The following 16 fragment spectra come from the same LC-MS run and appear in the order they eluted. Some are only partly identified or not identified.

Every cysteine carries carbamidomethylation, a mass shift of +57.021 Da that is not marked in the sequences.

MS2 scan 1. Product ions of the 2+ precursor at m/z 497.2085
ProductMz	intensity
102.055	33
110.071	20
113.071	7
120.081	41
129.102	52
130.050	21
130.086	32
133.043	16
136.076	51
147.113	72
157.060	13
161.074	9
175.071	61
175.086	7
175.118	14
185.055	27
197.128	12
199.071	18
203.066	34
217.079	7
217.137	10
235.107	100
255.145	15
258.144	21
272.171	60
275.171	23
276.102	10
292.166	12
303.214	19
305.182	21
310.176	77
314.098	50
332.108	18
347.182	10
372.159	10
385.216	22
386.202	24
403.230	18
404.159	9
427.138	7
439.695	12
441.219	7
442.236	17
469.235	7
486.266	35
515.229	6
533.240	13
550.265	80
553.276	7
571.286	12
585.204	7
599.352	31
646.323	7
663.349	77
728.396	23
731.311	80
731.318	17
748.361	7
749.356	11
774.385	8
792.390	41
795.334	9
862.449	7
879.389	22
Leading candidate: DFCEHGTK - firm, 99%
Modifications: only the fixed ones
Formula: C41H60N12O15S
Monoisotopic mass: 992.4022 Da
Mass error: +0.3 ppm
Order not shown by the fragments: G6-T7
Fragment assignments:
a(2): 235.107
y(6): 731.311
y(1): 147.113
y(1)-H2O: 129.102
imm(F): 120.081
imm(E): 102.055
y(1)-NH3: 130.086
y(3): 305.182
imm(H): 110.071
y(4): 442.236
imm(C(cam)): 133.043
y(5): 571.286
y(7)²⁺: 439.695
y(5)-H2O: 553.276
int(CEH): 427.138

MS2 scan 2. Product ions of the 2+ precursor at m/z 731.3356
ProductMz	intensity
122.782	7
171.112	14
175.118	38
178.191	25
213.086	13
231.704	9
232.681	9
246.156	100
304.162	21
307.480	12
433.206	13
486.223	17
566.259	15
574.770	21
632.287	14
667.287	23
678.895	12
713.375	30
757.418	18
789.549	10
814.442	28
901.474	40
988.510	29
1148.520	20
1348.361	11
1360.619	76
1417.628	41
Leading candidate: TPDCSSGPVKEER - firm, 99%
Modifications: only the fixed ones
Formula: C58H96N18O24S
Monoisotopic mass: 1460.6566 Da
Mass error: +0.1 ppm
Order not shown by the fragments: P8-K10
Fragment assignments:
y(12): 1360.619
y(8): 901.474
y(1): 175.118
y(9): 988.510
y(7): 814.442
y(10)²⁺: 574.770
y(2): 304.162
y(10): 1148.520
y(6): 757.418
y(10)-NH3²⁺: 566.259
y(11)²⁺: 632.287
a(2): 171.112
y(3): 433.206
int(PD): 213.086

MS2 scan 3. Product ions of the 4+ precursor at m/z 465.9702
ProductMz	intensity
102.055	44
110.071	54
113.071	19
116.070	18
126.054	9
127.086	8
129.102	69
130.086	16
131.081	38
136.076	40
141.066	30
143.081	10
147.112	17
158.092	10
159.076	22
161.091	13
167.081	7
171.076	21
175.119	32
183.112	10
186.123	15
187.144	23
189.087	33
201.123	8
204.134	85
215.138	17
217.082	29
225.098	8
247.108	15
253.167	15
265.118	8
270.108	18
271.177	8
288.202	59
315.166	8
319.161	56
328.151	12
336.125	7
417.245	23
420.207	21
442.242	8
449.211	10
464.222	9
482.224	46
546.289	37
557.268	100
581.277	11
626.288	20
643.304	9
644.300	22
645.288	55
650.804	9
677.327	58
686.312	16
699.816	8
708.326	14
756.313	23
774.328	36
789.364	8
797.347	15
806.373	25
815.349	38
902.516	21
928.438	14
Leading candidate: LRDGDSTSTLEEHSEGK - firm, 99%
Modifications: none
Formula: C74H121N23O33
Monoisotopic mass: 1859.8497 Da
Mass error: +1.1 ppm
Order not shown by the fragments: L1-G4, T7-T9, E12-H13, S14-E15
Fragment assignments:
b(5): 557.268
y(2): 204.134
y(1)-H2O: 129.102
imm(H): 110.071
imm(E): 102.055
y(7): 815.349
b(6): 644.300
y(4): 420.207
b(6)-H2O: 626.288
y(1): 147.112
y(6): 686.312
y(1)-NH3: 130.086
y(7)-H2O: 797.347
b(2)-NH3: 253.167
y(2)-H2O: 186.123
y(8): 928.438
b(4): 442.242
b(2)-NH3²⁺: 127.086
y(3)-H2O: 315.166

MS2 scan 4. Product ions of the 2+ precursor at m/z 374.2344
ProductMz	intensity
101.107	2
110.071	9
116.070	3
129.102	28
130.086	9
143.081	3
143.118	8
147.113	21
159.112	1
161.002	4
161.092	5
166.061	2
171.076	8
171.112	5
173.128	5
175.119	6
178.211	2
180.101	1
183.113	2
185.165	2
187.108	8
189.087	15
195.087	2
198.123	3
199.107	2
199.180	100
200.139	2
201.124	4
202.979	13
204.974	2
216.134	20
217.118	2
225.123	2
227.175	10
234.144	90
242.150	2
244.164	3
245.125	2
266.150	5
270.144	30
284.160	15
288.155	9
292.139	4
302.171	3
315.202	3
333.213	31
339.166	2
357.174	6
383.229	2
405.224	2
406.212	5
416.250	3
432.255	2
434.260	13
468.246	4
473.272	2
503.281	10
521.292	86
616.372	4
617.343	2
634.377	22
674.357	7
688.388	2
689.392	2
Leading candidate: LISTVSK - firm, 99%
Modifications: none
Formula: C33H62N8O11
Monoisotopic mass: 746.4538 Da
Mass error: +0.6 ppm
Order not shown by the fragments: none
Fragment assignments:
a(2): 199.180
y(2): 234.144
y(5): 521.292
y(3): 333.213
int(STV-H2O): 270.144
y(1)-H2O: 129.102
y(6): 634.377
y(1): 147.113
y(2)-H2O: 216.134
int(ST): 189.087
int(IST-H2O): 284.160
y(4): 434.260
y(5)-H2O: 503.281
b(2): 227.175
y(1)-NH3: 130.086
int(STV): 288.155
int(ST-H2O): 171.076
int(VS): 187.108
int(IS-CO): 173.128
int(ST-CO): 161.092
int(IS): 201.124
y(3)-H2O: 315.202
int(IST): 302.171
y(4)-H2O: 416.250
int(IS-H2O): 183.113
y(2)-NH3: 217.118
imm(K): 101.107
int(VS-CO): 159.112

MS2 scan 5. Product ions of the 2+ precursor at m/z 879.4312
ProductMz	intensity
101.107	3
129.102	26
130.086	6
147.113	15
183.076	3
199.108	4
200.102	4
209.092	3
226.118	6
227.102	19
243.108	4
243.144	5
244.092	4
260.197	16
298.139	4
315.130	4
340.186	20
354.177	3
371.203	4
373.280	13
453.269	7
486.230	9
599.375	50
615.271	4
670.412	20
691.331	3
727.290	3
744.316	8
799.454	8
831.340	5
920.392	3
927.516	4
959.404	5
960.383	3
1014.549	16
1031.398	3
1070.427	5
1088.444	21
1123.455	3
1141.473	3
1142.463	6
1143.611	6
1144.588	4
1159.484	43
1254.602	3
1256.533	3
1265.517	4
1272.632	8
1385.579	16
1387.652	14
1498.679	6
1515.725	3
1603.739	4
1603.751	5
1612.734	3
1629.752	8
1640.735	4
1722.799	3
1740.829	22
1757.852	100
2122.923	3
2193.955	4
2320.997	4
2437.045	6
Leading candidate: KNQDEESQEAPELLK - firm, 99%
Modifications: none
Formula: C73H120N20O30
Monoisotopic mass: 1756.8479 Da
Mass error: -0.0 ppm
Order not shown by the fragments: none
Fragment assignments:
precursor: 1757.852
y(5): 599.375
b(10): 1159.484
y(1)-H2O: 129.102
b(9): 1088.444
int(PEL): 340.186
y(6): 670.412
int(PE): 227.102
b(12): 1385.579
y(2): 260.197
y(9): 1014.549
y(1): 147.113
y(12): 1387.652
y(3): 373.280
b(4): 486.230
y(7): 799.454
y(14): 1629.752
b(6): 744.316
y(11): 1272.632
int(PELL): 453.269
b(10)-NH3: 1142.463
y(1)-NH3: 130.086
b(13): 1498.679
b(2)-NH3: 226.118
b(2): 243.144
b(8): 959.404
b(9)-H2O: 1070.427
b(7): 831.340
int(EAP): 298.139
y(8): 927.516
int(PE-CO): 199.108
int(QD): 244.092
int(NQ): 243.108
b(5): 615.271
b(3): 371.203
b(3)-NH3: 354.177
b(10)-H2O: 1141.473
y(13): 1515.725
b(11): 1256.533
y(14)-NH3: 1612.734
b(6)-NH3: 727.290
int(PE-H2O): 209.092
a(1): 101.107

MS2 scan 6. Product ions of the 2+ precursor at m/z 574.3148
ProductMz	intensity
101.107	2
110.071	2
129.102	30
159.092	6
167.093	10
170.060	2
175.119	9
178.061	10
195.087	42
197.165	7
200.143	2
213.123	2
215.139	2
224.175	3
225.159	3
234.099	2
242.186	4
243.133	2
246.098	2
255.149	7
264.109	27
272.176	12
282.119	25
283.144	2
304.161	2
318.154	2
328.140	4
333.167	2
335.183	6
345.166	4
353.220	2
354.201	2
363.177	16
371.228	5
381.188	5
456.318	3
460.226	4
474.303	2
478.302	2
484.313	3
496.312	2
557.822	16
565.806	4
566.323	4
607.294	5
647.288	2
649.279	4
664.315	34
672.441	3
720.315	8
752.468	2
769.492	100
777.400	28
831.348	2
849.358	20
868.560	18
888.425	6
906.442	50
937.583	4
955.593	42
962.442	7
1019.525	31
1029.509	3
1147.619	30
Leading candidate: KLEIGFNGNR - firm, 99%
Modifications: none
Formula: C50H82N16O15
Monoisotopic mass: 1146.6146 Da
Mass error: +0.4 ppm
Order not shown by the fragments: N7-N9
Fragment assignments:
y(8): 906.442
y(6): 664.315
y(9): 1019.525
precursor: 1147.619
y(7): 777.400
y(1): 175.119
y(8)-H2O: 888.425
b(3): 371.228
y(5): 607.294
b(2): 242.186
precursor-NH3²⁺: 565.806
y(4): 460.226
b(2)-H2O: 224.175
a(4): 456.318
b(4): 484.313
b(2)-NH3: 225.159
b(3)-NH3: 354.201
a(1): 101.107
b(3)-H2O: 353.220
y(6)-NH3: 647.288

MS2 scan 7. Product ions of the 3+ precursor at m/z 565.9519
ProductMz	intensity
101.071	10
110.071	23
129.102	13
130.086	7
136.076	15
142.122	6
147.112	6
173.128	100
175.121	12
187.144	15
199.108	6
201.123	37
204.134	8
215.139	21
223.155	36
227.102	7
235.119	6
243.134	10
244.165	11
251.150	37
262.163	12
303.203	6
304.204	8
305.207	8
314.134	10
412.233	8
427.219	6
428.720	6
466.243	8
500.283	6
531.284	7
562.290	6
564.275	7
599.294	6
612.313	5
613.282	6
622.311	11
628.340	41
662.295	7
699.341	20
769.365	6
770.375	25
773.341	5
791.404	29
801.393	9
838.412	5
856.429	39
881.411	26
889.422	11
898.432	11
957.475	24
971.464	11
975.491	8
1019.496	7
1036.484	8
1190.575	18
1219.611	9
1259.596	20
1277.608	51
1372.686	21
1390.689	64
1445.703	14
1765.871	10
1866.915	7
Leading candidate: HLPESLYPHTYNPK - firm, 99%
Modifications: none
Formula: C79H114N20O22
Monoisotopic mass: 1694.8417 Da
Mass error: -4.6 ppm
Order not shown by the fragments: H1-L2, P3-E4, P8-H9, T10-N12
Fragment assignments:
y(7): 856.429
b(2): 251.150
a(2): 223.155
imm(H): 110.071
imm(Y): 136.076
y(12): 1445.703
y(1)-H2O: 129.102
y(2): 244.165
y(5): 622.311
int(PES): 314.134
y(10): 1219.611
y(8): 1019.496
y(1)-NH3: 130.086
b(5): 564.275
y(1): 147.112
int(LPES): 427.219
y(7)²⁺: 428.720
y(7)-H2O: 838.412

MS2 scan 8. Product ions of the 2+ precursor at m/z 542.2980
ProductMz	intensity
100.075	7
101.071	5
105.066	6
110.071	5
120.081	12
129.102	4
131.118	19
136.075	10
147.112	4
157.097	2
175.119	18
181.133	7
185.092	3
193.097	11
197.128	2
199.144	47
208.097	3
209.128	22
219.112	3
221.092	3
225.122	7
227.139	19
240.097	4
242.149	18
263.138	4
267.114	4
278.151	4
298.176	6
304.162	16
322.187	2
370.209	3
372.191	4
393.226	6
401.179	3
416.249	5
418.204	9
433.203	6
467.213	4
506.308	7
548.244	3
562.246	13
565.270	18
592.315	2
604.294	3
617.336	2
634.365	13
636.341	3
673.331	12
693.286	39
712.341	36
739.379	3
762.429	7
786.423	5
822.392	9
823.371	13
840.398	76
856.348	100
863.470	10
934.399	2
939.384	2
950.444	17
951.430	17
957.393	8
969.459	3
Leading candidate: SPLLPCPATK - good, 90%
Modifications: only the fixed ones
Formula: C48H82N12O14S
Monoisotopic mass: 1082.5794 Da
Mass error: +1.9 ppm
Order not shown by the fragments: S1-P2, P5-C6, P7-T9
Fragment assignments:
y(6): 673.331
b(3): 298.176
y(7): 786.423
y(4): 416.249
y(1)-H2O: 129.102
y(1): 147.112
b(2): 185.092
a(2): 157.097

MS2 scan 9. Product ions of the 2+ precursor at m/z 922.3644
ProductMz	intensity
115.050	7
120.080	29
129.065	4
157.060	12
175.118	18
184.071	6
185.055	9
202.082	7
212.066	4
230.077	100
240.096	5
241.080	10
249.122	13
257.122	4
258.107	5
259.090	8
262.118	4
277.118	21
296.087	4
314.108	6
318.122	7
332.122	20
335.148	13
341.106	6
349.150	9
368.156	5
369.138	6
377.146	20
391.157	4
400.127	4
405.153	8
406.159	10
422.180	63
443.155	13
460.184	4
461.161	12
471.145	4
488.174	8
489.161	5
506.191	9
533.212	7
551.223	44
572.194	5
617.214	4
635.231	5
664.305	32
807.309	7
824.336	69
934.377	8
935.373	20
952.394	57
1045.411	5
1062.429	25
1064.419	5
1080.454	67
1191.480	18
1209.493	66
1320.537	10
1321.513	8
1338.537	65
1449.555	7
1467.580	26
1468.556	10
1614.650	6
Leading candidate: NNFEEEEQCLESCR - firm, 99%
Modifications: only the fixed ones
Formula: C72H110N22O31S2
Monoisotopic mass: 1842.7149 Da
Mass error: -0.3 ppm
Order not shown by the fragments: N1-F3
Fragment assignments:
y(6): 824.336
y(3): 422.180
y(7): 952.394
y(4): 551.223
y(5): 664.305
imm(F): 120.080
y(7)-NH3: 935.373
y(1): 175.118
y(2): 335.148
int(FEE): 406.159
y(11): 1468.556
y(3)-NH3: 405.153
b(4)-NH3: 488.174
y(10)-H2O: 1321.513
y(7)-H2O: 934.377
y(6)-NH3: 807.309
y(2)-NH3: 318.122
y(4)-H2O: 533.212
y(8)-NH3: 1064.419
int(NFE): 391.157
b(2)-NH3: 212.066
b(5)-NH3: 617.214

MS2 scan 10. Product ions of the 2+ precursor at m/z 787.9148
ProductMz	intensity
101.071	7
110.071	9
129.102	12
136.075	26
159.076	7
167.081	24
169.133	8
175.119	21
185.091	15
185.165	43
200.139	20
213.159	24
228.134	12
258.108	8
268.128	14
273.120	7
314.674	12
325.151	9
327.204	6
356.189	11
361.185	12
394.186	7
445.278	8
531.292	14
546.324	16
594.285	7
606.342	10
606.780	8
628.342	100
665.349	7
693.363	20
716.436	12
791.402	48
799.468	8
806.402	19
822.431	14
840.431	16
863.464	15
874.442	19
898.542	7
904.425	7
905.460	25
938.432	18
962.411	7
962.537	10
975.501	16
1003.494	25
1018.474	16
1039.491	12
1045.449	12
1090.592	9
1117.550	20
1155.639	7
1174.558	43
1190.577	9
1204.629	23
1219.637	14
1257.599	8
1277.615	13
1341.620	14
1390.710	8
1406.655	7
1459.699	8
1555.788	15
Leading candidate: NLQEQVM(ox)AVTAQVK - good, 90%
Modifications: oxidation on M7
Formula: C66H115N19O23S
Monoisotopic mass: 1573.8134 Da
Mass error: +1.1 ppm
Order not shown by the fragments: N1-L2, A8-V9, A11-K14
Fragment assignments:
a(2): 200.139
y(5): 546.324
y(8): 863.464
y(11): 1219.637
y(7): 716.436
y(1)-H2O: 129.102
b(2): 228.134
b(3): 356.189
y(9): 962.537
y(10): 1090.592
y(4): 445.278
y(8)-CH4SO: 799.468
imm(Q): 101.071
y(9)-CH4SO: 898.542
y(12)-H2O²⁺: 665.349
y(11)-CH4SO: 1155.639

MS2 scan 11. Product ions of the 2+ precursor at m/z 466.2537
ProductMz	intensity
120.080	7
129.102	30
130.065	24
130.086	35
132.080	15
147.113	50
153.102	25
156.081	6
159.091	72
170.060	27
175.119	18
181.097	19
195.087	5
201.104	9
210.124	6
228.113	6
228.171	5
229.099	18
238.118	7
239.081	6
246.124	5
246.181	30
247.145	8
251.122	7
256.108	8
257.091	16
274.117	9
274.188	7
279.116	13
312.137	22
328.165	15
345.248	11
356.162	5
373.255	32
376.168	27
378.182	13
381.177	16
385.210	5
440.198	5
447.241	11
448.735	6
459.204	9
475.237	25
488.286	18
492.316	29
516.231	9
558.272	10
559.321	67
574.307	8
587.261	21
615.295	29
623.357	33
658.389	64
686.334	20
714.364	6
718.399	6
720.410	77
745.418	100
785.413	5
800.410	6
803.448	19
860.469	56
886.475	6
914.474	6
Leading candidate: WSVADVVR - firm, 99%
Modifications: none
Formula: C42H66N12O12
Monoisotopic mass: 930.4923 Da
Mass error: +0.6 ppm
Order not shown by the fragments: none
Fragment assignments:
y(7): 745.418
imm(W): 159.091
y(5): 559.321
y(6): 658.389
y(3): 373.255
y(4): 488.286
y(1): 175.119
b(2): 274.117
b(2)-H2O: 256.108
y(2): 274.188
int(VADV): 385.210
a(2): 246.124

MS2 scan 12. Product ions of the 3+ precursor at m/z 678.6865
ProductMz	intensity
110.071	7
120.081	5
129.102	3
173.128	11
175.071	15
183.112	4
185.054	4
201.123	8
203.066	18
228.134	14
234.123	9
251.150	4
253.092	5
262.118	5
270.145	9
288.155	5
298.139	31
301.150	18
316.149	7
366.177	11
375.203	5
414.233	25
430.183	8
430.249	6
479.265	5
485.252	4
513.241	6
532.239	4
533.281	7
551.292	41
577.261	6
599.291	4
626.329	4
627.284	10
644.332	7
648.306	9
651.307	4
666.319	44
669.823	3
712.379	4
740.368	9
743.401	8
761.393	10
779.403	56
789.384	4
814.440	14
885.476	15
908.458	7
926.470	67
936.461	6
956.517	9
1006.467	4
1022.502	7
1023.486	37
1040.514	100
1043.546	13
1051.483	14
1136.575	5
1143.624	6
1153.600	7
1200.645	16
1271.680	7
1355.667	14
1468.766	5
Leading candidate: RPAHPILATADGASQLVGME - tentative, 60%; else something else - tentative, 40%
Fragment assignments:
b(12): 1200.645
b(13): 1271.680
imm(H): 110.071
b(11): 1143.624
b(15)-H2O: 1468.766
y(10): 1006.467

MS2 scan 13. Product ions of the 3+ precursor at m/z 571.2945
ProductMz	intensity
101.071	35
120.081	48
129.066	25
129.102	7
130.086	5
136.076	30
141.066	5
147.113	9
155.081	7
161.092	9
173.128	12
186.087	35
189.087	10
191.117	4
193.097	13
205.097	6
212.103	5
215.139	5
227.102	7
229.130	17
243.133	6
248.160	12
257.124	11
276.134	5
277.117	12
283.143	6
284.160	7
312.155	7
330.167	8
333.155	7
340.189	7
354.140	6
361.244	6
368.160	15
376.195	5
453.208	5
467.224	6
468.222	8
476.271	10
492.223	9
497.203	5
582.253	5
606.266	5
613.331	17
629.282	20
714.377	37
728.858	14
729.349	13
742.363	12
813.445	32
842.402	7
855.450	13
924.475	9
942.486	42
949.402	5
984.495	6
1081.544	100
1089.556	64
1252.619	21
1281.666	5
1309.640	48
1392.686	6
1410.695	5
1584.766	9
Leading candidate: TSIESLPELIHACGGK - firm, 99%
Modifications: only the fixed ones
Formula: C73H122N20O25S
Monoisotopic mass: 1710.8611 Da
Mass error: +0.3 ppm
Order not shown by the fragments: T1-S2, S5-L6, A12-G15
Fragment assignments:
y(10): 1081.544
y(6): 629.282
y(8): 855.450
y(7): 742.363
b(2): 189.087
y(1): 147.113
a(2): 161.092
y(5): 492.223
int(SIE): 330.167
b(3)-H2O: 284.160
int(SIE-H2O): 312.155
y(1)-H2O: 129.102
int(LPE): 340.189
y(13)-H2O: 1392.686
y(9): 984.495
y(13): 1410.695
y(12): 1281.666
y(1)-NH3: 130.086

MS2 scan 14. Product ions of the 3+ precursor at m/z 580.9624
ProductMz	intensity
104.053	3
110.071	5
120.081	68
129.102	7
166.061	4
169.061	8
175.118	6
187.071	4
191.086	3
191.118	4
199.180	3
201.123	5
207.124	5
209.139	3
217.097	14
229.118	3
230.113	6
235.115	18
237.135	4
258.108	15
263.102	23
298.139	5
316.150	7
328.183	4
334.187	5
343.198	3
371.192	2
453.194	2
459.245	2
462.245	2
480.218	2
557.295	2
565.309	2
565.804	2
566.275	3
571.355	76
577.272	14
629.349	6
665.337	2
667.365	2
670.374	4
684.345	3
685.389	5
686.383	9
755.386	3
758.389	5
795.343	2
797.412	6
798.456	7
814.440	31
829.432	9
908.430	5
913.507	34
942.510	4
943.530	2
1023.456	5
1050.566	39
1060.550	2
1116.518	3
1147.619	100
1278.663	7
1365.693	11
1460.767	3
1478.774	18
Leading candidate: FDLSMPHVQDPSLVR - firm, 99%
Modifications: none
Formula: C77H121N21O23S
Monoisotopic mass: 1739.8665 Da
Mass error: -0.6 ppm
Order not shown by the fragments: P11-V14
Fragment assignments:
y(10): 1147.619
y(5): 571.355
imm(F): 120.081
y(9): 1050.566
y(8): 913.507
y(7): 814.440
b(2): 263.102
y(13): 1478.774
int(PHVQD): 577.272
y(12): 1365.693
y(6): 686.383
int(DLS): 316.150
y(11): 1278.663
y(1): 175.118
y(14)²⁺: 797.412
int(LS): 201.123
imm(H): 110.071
int(PHV): 334.187
int(DLS-H2O): 298.139
int(HV): 237.135
y(13)-H2O: 1460.767
int(DL): 229.118
imm(M): 104.053
int(HV-CO): 209.139
int(HVQD): 480.218
int(PHVQ): 462.245
y(10)-NH3²⁺: 565.804
y(10)-H2O²⁺: 565.309

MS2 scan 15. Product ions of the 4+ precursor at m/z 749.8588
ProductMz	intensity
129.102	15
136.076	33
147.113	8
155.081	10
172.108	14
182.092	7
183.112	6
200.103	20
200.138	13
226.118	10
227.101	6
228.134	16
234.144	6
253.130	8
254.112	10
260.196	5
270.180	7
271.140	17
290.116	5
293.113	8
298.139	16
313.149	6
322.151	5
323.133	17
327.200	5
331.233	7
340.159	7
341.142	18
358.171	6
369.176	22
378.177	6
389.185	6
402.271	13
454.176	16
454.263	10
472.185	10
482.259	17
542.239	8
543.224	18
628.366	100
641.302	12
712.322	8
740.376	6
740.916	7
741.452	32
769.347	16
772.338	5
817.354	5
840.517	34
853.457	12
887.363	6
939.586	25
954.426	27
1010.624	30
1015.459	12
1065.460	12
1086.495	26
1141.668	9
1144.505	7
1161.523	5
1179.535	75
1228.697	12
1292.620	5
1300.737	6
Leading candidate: KPPMMSIDDAYEVLNLPQGQGPHDESK - good, 90%
Modifications: none
Formula: C129H202N34O44S2
Monoisotopic mass: 2995.4056 Da
Mass error: +0.2 ppm
Order not shown by the fragments: K1-D9, Y11-N15, P17-Q18, G19-Q20, P22-E25
Fragment assignments:
y(11): 1179.535
imm(Y): 136.076
y(9): 954.426
b(10): 1086.495
y(7): 769.347
y(1)-H2O: 129.102
b(9): 1015.459
y(10)-NH3: 1065.460
y(6): 712.322
y(1): 147.113
int(GQGP): 340.159
y(2): 234.144
y(11)-H2O: 1161.523
y(12): 1292.620
int(VLN): 327.200

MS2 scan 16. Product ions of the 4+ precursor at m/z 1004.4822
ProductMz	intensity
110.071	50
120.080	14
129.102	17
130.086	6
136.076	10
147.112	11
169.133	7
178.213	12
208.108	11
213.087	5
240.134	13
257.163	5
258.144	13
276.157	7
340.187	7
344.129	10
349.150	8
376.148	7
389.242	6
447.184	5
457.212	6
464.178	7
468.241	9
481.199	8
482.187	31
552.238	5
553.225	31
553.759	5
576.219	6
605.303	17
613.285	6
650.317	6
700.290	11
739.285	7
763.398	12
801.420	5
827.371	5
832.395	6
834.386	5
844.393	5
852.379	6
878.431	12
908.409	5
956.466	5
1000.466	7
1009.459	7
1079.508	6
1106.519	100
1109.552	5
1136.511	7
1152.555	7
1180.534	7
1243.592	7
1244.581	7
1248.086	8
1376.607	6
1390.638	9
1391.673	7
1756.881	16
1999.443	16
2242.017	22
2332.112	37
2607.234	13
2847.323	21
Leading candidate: QPGTDAFQKPVPLEQHPDYAEYIFHPMDLCTLEK - good, 90%
Modifications: only the fixed ones
Formula: C182H268N44O55S2
Monoisotopic mass: 4013.8968 Da
Mass error: +0.7 ppm
Order not shown by the fragments: Q1-H16, P17-I23, C30-T31
Fragment assignments:
y(9): 1106.519
imm(H): 110.071
b(21)-NH3: 2332.112
b(6)-NH3: 553.225
b(5)-NH3: 482.187
y(18): 2242.017
int(PLEQH): 605.303
y(1)-H2O: 129.102
b(16)-NH3: 1756.881
imm(F): 120.080
b(23)-H2O: 2607.234
y(2)-H2O: 258.144
y(6): 763.398
y(7): 878.431
y(1): 147.112
b(7)-NH3: 700.290
b(2)-H2O: 208.108
int(PMD): 344.129
imm(Y): 136.076
y(11): 1390.638
int(PLEQ): 468.241
b(5)-H2O: 481.199
b(22)-NH3²⁺: 1248.086
y(2): 276.157
int(PLE): 340.187
b(11)-NH3: 1152.555
y(8): 1009.459
y(10): 1243.592
int(PDY): 376.148
y(5): 650.317
int(PMDL): 457.212
y(3): 389.242
y(10)-H2O²⁺: 613.285
y(1)-NH3: 130.086
y(9)²⁺: 553.759
int(PD): 213.087
int(PDYA): 447.184
b(6)-H2O: 552.238
b(8)-H2O: 827.371
b(9)-NH3: 956.466

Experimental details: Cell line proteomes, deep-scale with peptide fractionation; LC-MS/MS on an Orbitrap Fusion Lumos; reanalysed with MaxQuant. Peptides were generated by digestion with trypsin. The mass spectrometer was Orbitrap Fusion Lumos.